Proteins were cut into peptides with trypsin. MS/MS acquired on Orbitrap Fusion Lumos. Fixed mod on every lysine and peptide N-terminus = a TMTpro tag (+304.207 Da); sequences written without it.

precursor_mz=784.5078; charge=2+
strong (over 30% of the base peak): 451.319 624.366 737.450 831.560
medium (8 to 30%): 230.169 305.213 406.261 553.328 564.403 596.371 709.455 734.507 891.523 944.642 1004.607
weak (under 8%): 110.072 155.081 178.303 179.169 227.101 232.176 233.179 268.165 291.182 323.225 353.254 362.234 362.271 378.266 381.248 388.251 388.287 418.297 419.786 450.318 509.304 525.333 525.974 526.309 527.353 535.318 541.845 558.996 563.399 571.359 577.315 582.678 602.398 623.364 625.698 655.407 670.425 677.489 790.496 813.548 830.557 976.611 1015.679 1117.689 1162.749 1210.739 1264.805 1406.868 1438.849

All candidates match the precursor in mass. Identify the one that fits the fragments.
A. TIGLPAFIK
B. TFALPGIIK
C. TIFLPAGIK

TFALPGIIK, listed as B. Looking at matched b and y ions, we get 7 for A, 15 for B and 7 for C.

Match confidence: firm, 99%
Identified fragments: y5 = 831.560, b3 = 624.366, b4 = 737.450, y1 = 451.319, b2 = 553.328, y2 = 564.403, b1 = 406.261, a4 = 709.455, intact tag = 305.213, y6 = 944.642, a3 = 596.371, b7 = 1004.607, b6 = 891.523, y4 = 734.507, a2 = 525.333, int. LPG = 268.165, b8 = 1117.689, b2-H2O = 535.318, y8 = 1162.749, y7 = 1015.679, a1 = 378.266, a7 = 976.611, int. LPGI = 381.248, y3 = 677.489, int. PG = 155.081